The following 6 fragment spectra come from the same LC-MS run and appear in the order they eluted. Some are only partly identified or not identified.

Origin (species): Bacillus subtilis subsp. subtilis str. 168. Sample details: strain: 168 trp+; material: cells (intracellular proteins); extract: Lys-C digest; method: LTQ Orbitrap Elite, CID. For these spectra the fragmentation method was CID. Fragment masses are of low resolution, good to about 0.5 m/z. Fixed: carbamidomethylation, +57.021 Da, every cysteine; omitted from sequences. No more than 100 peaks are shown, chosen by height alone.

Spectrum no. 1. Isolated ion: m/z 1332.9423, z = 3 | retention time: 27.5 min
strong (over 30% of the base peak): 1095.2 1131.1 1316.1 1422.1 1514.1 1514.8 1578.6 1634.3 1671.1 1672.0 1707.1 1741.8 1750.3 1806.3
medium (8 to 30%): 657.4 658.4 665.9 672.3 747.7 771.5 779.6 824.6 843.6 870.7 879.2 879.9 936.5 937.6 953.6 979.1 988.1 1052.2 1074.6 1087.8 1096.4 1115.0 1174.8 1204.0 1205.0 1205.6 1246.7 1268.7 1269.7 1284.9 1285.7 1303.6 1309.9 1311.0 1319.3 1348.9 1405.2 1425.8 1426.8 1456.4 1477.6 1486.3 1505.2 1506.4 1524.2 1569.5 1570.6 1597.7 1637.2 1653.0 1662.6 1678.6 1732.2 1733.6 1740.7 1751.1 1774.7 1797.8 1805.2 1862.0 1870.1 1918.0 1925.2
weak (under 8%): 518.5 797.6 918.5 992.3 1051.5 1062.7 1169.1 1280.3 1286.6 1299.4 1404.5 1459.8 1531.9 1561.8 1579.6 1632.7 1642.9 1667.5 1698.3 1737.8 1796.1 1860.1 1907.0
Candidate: QNQQSAGQQGQ[Deamidated]FGTEFASETDAQQVRQQNQSAEQNK
Confidence in the match: fair, 65%
Could also be: QNQQSAGQQ[Deamidated]GQFGTEFASETDAQQVRQQNQSAEQNK, speculative, 15%
The doubt is over which residue is modified.
Fragment assignments (best match): 918.5: y8; 1174.8: y10; 665.9: y11++; 779.6: y13++; 843.6: y14++; 879.2: y15++; 936.5: y16++; 1051.5: y18++; 1095.2: y19++; 1268.7: y22++; 1319.3: y23++; 879.9: y23+++; 1514.1: y27++; 1578.6: y28++; 1671.1: y30++; 1750.3: y32++; 657.4: b6; 1303.6: b12; 1737.8: b16; 1597.7: b29++; 1860.1: b34-H2O++; 1740.7: b32++ or y32-H2O++

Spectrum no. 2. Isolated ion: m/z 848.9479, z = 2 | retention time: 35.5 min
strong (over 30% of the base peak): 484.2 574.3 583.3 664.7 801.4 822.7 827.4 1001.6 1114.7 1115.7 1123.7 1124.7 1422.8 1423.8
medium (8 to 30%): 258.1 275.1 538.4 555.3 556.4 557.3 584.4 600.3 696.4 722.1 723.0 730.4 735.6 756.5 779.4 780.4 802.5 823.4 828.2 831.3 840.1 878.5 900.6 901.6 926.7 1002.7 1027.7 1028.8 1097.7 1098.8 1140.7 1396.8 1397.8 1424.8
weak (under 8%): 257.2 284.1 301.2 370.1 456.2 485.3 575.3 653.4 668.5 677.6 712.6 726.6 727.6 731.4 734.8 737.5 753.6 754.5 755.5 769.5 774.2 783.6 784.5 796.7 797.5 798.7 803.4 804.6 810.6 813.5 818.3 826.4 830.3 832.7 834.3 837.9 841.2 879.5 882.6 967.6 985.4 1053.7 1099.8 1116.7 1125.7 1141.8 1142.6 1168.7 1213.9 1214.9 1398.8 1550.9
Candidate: [Delta:H(2)C(2)]-VEDNVLTVARPSDQK
Confidence in the match: good, 90%
Bond coverage: 11 of 14
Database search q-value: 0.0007
Protein's organism: Bacillus subtilis
Fragment assignments: 275.1: y2; 574.3: y5; 730.4: y6; 801.4: y7; 900.6: y8; 1001.6: y9; 1114.7: y10; 664.7: y12++; 722.1: y13++; 370.1: b3; 484.2: b4; 583.3: b5; 696.4: b6; 797.5: b7; 967.6: b9; 1123.7: b10; 1422.8: b13; 1550.9: b14; 257.2: y2-H2O; 258.1: y2-NH3; 556.4: y5-H2O; 783.6: y7-H2O; 784.5: y7-NH3; 882.6: y8-H2O; 1097.7: y10-NH3; 779.4: b7-H2O; 878.5: b8-H2O; 456.2: a4; 555.3: a5; 668.5: a6; 769.5: a7; 840.1: parent-H2O++; 485.3: b4 isotope; 575.3: y5 isotope; 584.4: b5 isotope; 731.4: y6 isotope; 802.5: y7 isotope; 901.6: y8 isotope; 1002.7: y9 isotope; 1098.8: y10-NH3 isotope; 1115.7: y10 isotope; 1124.7: b10 isotope; 1423.8: b13 isotope

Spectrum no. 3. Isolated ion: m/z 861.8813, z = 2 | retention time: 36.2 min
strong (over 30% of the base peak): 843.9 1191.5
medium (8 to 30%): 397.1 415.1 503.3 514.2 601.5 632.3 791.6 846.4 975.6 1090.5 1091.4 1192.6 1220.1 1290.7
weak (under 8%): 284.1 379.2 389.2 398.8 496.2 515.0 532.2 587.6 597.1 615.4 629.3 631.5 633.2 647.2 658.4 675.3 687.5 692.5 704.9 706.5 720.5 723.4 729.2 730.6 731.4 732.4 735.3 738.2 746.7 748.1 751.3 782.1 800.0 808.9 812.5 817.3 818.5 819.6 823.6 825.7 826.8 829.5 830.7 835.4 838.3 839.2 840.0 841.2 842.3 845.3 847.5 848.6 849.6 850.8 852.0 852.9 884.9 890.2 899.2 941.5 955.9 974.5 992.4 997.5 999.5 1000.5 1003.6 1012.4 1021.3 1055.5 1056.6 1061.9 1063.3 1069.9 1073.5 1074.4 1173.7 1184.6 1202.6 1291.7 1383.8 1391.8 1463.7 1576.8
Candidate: DDTTVTDEDVQ[Deamidated]NELK
Confidence in the match: good, 95%
Bond coverage: 11 of 14
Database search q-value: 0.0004
Protein's organism: Bacillus subtilis
Fragment assignments: 389.2: y3; 503.3: y4; 632.3: y5; 731.4: y6; 846.4: y7; 975.6: y8; 1090.5: y9; 1191.5: y10; 1290.7: y11; 1391.8: y12; 532.2: b5; 992.4: b9; 1463.7: b13; 829.5: y7-NH3; 415.1: b4-H2O; 514.2: b5-H2O; 515.0: b5-H2O isotope; 732.4: y6 isotope; 847.5: y7 isotope; 1192.6: y10 isotope; 1291.7: y11 isotope

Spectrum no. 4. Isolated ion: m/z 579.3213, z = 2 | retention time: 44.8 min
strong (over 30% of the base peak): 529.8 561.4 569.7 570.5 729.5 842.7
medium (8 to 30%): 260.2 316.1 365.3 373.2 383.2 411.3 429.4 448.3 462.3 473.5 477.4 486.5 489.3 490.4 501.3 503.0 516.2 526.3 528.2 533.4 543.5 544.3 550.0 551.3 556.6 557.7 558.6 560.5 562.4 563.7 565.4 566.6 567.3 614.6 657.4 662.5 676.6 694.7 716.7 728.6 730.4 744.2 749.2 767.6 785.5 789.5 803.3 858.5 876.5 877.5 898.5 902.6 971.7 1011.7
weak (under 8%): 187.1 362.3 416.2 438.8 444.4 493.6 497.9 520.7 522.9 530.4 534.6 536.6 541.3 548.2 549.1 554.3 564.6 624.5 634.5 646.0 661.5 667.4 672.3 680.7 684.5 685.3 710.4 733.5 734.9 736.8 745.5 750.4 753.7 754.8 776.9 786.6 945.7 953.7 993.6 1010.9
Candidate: ADELN[Deamidated]LQILK
Confidence in the match: firm, 99%
Bond coverage: 8 of 9
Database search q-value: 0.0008
Protein's organism: Bacillus subtilis
Fragment assignments: 260.2: y2; 373.2: y3; 501.3: y4; 614.6: y5; 729.5: y6; 365.3: y6++; 842.7: y7; 971.7: y8; 486.5: y8++; 187.1: b2; 316.1: b3; 429.4: b4; 544.3: b5; 657.4: b6; 785.5: b7; 898.5: b8; 1011.7: b9; 953.7: y8-H2O; 411.3: b4-H2O; 526.3: b5-H2O; 993.6: b9-H2O; 570.5: parent-H2O++; 730.4: y6 isotope; 786.6: b7 isotope

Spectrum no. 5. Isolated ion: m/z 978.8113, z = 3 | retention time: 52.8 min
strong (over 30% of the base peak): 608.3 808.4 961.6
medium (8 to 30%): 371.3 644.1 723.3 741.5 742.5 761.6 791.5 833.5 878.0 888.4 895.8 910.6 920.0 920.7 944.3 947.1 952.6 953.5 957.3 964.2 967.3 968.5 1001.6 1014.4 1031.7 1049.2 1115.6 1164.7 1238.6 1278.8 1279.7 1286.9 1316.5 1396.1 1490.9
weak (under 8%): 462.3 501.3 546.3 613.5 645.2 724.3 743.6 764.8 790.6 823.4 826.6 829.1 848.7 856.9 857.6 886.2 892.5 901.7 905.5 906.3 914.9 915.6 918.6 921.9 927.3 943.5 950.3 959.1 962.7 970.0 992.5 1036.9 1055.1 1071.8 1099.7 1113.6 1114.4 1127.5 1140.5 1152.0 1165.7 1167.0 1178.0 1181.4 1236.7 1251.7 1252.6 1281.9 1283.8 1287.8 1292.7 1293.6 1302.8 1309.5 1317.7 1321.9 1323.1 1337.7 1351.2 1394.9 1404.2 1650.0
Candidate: [Delta:H(2)C(2)]-VARFICDIYNPDGTPFEGDPRNNLK
Confidence in the match: tentative, 60%
Fragment assignments: 741.5: y6; 371.3: y6++; 1286.9: y11; 644.1: y11++; 723.3: y13++; 829.1: y15++; 886.2: y16++; 613.5: b5; 888.4: b7; 1001.6: b8; 1164.7: b9; 1278.8: b10; 1490.9: b12; 947.1: b16++; 1394.9: b24++; 742.5: y6 isotope; 1165.7: b9 isotope; 1279.7: b10 isotope; 1287.8: y11 isotope

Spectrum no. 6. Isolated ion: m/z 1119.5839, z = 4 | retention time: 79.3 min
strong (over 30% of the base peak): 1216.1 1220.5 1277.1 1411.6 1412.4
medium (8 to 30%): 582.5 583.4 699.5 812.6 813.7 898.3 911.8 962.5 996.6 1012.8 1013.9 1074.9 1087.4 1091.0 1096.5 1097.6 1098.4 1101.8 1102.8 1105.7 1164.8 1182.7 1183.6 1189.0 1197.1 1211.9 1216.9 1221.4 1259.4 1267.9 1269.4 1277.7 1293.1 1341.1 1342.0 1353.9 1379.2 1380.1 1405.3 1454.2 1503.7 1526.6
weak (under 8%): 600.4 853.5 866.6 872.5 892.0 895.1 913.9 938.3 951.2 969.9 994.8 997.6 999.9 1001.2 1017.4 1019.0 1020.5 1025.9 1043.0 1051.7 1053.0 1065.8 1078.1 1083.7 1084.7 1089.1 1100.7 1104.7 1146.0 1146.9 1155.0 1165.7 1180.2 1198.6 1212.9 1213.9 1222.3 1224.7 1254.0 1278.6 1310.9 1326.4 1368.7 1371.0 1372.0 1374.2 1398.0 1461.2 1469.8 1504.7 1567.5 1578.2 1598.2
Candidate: [Formyl]-PETIDQTNASVSQSQQDLIDQLLKPEVQESLTVLVDQLPK
Confidence in the match: speculative, 30%
Could also be: PETIDQT[Formyl]NASVSQSQQDLIDQLLKPEVQESLTVLVDQLPK, speculative, 5%; PET[Formyl]IDQTNASVSQSQQDLIDQLLKPEVQESLTVLVDQLPK, speculative, 5%; PETIDQTNASVSQSQQDLIDQLLK[Formyl]PEVQESLTVLVDQLPK, speculative, 5%
The doubt is over which residue is modified.
Fragment assignments (best match): 600.4: y5; 699.5: y6; 812.6: y7; 911.8: y8; 1012.8: y9; 898.3: y16++; 962.5: y17++; 1197.1: y21++; 1220.5: b22++; 1277.1: b23++; 582.5: y5-H2O; 994.8: y9-H2O; 1211.9: b22-H2O++; 1013.9: y9 isotope